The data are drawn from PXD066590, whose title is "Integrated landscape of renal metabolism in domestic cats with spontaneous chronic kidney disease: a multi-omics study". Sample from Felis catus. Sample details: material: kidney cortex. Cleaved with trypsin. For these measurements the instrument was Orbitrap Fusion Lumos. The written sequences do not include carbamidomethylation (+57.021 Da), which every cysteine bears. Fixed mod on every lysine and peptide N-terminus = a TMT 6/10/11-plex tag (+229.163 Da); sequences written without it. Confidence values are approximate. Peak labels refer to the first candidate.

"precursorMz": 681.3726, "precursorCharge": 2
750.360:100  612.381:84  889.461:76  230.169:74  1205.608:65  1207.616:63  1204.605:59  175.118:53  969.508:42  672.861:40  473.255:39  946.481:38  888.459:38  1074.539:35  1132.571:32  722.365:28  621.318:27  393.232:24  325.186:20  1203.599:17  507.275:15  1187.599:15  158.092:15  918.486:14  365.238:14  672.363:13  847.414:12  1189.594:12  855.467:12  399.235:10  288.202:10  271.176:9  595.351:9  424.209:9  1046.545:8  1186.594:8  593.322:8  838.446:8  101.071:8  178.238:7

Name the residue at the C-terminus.
R (arginine).

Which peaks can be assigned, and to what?
m/z 175.118: y1 +R
m/z 288.202: y2 +I
m/z 612.381: y5 +PVQ
m/z 855.467: y7 +NE
m/z 969.508: y8 +N
m/z 393.232: b1 +Y
m/z 507.275: b2 +N
m/z 621.318: b3 +N
m/z 750.360: b4 +E
m/z 847.414: b5 +P
m/z 946.481: b6 +V
m/z 1074.539: b7 +Q
m/z 158.092: y1-NH3
m/z 271.176: y2-NH3
m/z 399.235: y3-NH3
m/z 595.351: y5-NH3
m/z 838.446: y7-NH3
m/z 365.238: a1
m/z 593.322: a3
m/z 722.365: a4
m/z 918.486: a6
m/z 1046.545: a7
m/z 672.363: parent-H2O 2+
m/z 672.861: parent-NH3 2+
m/z 325.186: internal PVQ
m/z 101.071: Imm-Q
m/z 230.169: intact tag

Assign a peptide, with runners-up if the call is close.
YNNEPVQIR (confidence 0.99)